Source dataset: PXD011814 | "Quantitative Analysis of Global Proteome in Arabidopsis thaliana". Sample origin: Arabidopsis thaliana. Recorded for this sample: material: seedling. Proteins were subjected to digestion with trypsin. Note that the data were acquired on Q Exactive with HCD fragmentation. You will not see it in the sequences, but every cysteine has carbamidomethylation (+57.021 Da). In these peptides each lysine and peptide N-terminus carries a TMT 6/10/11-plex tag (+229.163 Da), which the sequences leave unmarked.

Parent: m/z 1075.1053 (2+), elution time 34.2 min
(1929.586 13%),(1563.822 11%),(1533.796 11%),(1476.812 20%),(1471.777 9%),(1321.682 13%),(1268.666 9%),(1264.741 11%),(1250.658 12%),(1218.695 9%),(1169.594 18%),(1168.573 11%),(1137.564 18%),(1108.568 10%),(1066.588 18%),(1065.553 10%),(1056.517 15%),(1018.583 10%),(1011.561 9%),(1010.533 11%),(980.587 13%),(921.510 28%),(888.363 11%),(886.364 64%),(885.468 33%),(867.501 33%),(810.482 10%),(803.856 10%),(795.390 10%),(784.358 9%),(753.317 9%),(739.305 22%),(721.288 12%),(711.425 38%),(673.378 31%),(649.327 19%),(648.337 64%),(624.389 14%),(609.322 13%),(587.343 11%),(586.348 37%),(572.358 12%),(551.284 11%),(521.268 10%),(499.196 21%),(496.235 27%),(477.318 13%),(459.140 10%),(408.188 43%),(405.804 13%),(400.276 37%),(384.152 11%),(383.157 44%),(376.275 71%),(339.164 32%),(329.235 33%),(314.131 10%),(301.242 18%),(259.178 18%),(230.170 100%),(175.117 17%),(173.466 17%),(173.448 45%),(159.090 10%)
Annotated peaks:
m/z 159.090: immonium W
m/z 230.170: whole tag
m/z 301.242: a1+
m/z 329.235: b1+
m/z 376.275: y1+
m/z 400.276: b2+
m/z 477.318: y2+
m/z 586.348: b3+
m/z 624.389: y3+
m/z 673.378: b4+
m/z 711.425: y4+
m/z 810.482: y5+
m/z 867.501: y6+
m/z 885.468: b6+
m/z 980.587: y7+
m/z 1056.517: b8+
m/z 1066.588: parent-NH3++
m/z 1169.594: b9+
m/z 1264.741: y10+
m/z 1321.682: b11-H2O+
m/z 1476.812: y12+
m/z 1563.822: y13+
Candidate: VAWSPDGNLLGVSFTK
Assignment confidence: confident
Next best: none
PTMs: only the fixed ones
Elemental formula: C94[13C]8H159N21[15N]2O27
Calculated mass: 2148.1985 Da
Share of listed intensity explained: 44%
Backbone bonds with an ion: 13 of 15
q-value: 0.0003
Observed mass: 2148.196 Da